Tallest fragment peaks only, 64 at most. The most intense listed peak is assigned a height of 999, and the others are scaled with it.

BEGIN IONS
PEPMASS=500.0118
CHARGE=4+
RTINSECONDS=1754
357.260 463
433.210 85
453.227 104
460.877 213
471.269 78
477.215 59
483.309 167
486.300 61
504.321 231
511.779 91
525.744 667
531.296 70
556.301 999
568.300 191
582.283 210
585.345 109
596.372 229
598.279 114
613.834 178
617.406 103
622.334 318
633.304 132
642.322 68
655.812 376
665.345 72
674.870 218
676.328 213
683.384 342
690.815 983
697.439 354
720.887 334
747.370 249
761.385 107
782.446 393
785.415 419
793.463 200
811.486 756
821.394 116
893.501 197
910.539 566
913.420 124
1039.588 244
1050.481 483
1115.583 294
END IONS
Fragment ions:
  556.30 y14^3
  690.82 b12^2
  811.49 y7
  785.42 y13^2
  720.89 y12^2
  747.37 b13^2
  504.32 y4
  460.88 b12^3
  617.41 y5
Rank 1: DSKPEDFNRPGHIFPLK - fairly confident
Formula: C91H137N25O26
Calculated monoisotopic mass: 1996.0167 Da
Precursor error: +0.7 ppm
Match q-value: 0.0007
Measured neutral mass: 1996.018 Da
Order not shown by the fragments: D1-K3, D6-P10, G11-H12, F14-K17

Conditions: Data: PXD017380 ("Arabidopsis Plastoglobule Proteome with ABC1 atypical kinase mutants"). The sample was obtained from Arabidopsis thaliana. The sample: strain: Col-0; time: 2.5 weeks growth; medium: soil, 16 hour photoperiod. Digestion enzyme: trypsin. Mass spectrometer: Q Exactive.